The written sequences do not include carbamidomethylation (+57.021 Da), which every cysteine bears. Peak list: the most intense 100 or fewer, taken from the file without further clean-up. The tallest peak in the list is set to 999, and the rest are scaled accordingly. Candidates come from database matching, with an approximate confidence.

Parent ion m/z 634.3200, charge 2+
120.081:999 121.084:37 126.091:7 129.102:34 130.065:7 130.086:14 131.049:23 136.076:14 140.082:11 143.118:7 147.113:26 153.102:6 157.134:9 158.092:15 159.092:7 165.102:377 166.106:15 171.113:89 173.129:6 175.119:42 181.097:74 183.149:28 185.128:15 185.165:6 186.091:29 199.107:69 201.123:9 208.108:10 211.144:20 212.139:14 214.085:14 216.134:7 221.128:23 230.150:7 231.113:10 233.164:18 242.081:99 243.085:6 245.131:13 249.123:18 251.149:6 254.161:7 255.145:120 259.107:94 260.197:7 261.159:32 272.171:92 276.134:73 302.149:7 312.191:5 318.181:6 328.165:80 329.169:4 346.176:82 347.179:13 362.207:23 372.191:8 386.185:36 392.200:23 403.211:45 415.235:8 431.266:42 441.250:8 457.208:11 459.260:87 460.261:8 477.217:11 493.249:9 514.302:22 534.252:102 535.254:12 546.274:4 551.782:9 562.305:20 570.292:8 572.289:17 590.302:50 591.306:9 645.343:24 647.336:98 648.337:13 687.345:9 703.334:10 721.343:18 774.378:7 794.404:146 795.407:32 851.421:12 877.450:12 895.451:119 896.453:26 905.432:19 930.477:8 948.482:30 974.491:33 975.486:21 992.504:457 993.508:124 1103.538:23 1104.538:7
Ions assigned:
- imm. F, 120.081
- imm. F+i, 121.084
- y(1)-NH3, 158.092
- PT-CO internal, 171.113
- y(1), 175.119
- PT-H2O internal, 181.097
- PT internal, 199.107
- TF-CO internal, 221.128
- TF-H2O internal, 231.113
- FL-CO internal, 233.164
- LM internal, 245.131
- TF internal, 249.123
- y(2)-H2O, 254.161
- y(2)-NH3, 255.145
- b(2)-NH3, 259.107
- FL internal, 261.159
- y(2), 272.171
- b(2), 276.134
- PTF-H2O internal, 328.165
- PTF-H2O internal+i, 329.169
- PTF internal, 346.176
- PTF internal+i, 347.179
- TFL internal, 362.207
- y(3)-NH3, 386.185
- FLM internal, 392.200
- y(3), 403.211
- b(4)-NH3, 457.208
- PTFL internal, 459.260
- PTFL internal+i, 460.261
- TFLM internal, 493.249
- y(4), 534.252
- y(4)+i, 535.254
- y(9)-H2O²⁺, 551.782
- PTFLM internal, 590.302
- PTFLM internal+i, 591.306
- y(5), 647.336
- y(5)+i, 648.337
- PTFLMM internal, 721.343
- y(6), 794.404
- y(6)+i, 795.407
- y(7), 895.451
- y(7)+i, 896.453
- y(8)-H2O, 974.491
- y(8)-H2O+i, 975.486
- y(8), 992.504
- y(8)+i, 993.508
- y(9)-NH3, 1103.538
- y(9)-NH3+i, 1104.538
Assignment: FQPTFLMMPR
Confidence in the match: secure
Runners-up: none
Chemical formula: C59H90N14O13S2; Precursor neutral mass: 1266.625 Da; Order not shown by the fragments: F1-Q2

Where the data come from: The digestion used trypsin. MS used: Q Exactive.